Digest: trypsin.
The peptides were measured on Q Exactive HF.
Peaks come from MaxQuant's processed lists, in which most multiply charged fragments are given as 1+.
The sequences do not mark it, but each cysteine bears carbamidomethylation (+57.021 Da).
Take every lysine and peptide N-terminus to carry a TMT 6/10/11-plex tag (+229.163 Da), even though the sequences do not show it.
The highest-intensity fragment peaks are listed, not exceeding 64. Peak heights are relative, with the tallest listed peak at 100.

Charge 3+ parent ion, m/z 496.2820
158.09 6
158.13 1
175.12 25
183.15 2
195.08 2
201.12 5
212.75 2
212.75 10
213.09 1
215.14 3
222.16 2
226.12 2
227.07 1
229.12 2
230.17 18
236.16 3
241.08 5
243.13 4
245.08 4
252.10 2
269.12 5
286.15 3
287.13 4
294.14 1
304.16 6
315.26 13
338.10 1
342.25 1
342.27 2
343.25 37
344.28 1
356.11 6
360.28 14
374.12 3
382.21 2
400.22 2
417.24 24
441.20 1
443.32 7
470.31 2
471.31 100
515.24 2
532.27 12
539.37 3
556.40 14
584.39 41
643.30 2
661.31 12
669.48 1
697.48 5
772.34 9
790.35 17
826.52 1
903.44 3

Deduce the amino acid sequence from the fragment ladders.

With m/z 496.2820 and charge 3+, the precursor has a neutral mass of 1485.824 Da.

From a start of water plus a proton (19.018), the y ions read from the C-terminal end:
y1 175.12: +156.10 = R
y(n) 532.27: +357.15 = an unresolved gap
y(n) 661.31: +129.04 = E
y(n) 790.35: +129.04 = E
y(n) 903.44: +113.09 = L/I
Last y ion to MH+: 583.39 = an unresolved gap

From the N-terminus, the b series, with one proton (1.007) as its origin:
b1 343.25: +342.24 = L/I with the terminal +229.16
b2 471.31: +128.06 = Q
b3 584.39: +113.08 = L/I
b4 697.48: +113.09 = L/I
b5 826.52: +129.04 = E

Reading, N- to C-terminus: LQLLEE[357.15 Da]R (unresolved stretches are given as masses). I and L are not distinguished.

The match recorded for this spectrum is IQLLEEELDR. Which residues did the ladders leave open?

357.15 Da is ELD, whose residues add up to 357.154.
Total: 1485.824 Da calculated, 1485.824 Da from the precursor.

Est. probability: 99%
Identified fragments: {"y1-NH3": 158.09, "y1": 175.12, "int. LD-CO": 201.12, "int. LE-CO": 215.14, "int. LD": 229.12, "tag ion": 230.17, "int. LE": 243.13, "a1": 315.26, "b1": 343.25, "a2": 443.32, "b2": 471.31, "y4-NH3": 515.24, "y4": 532.27, "a3": 556.40, "b3": 584.39, "y5-H2O": 643.30, "y5": 661.31, "a4": 669.48, "b4": 697.48, "y6-H2O": 772.34, "y6": 790.35, "b5": 826.52, "y7": 903.44}